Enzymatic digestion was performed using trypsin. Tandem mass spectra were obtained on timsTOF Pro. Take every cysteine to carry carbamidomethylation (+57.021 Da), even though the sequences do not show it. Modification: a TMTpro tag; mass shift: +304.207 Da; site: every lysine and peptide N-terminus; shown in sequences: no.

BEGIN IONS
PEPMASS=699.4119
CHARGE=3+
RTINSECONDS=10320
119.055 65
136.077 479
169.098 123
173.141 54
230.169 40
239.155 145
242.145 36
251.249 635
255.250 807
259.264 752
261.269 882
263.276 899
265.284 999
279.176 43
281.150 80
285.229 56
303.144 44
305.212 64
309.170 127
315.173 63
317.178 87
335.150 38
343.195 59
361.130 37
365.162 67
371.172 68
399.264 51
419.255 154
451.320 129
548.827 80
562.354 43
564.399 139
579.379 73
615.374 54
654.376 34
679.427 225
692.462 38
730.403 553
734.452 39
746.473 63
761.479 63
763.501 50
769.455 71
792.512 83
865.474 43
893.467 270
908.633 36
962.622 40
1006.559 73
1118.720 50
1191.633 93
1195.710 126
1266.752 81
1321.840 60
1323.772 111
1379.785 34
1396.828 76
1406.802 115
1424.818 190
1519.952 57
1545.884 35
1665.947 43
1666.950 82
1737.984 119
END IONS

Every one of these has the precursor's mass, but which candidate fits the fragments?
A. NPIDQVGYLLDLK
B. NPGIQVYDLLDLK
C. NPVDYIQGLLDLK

Answer: C

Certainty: high
Ion assignments: Imm-Y 136.08, whole tag 305.21, b1 419.26, y1 451.32, y2 564.40, b3 615.37, y3 679.43, b4 730.40, y4 792.51, a5 865.47, b5 893.47, y6 962.62, b6 1006.56, b8 1191.63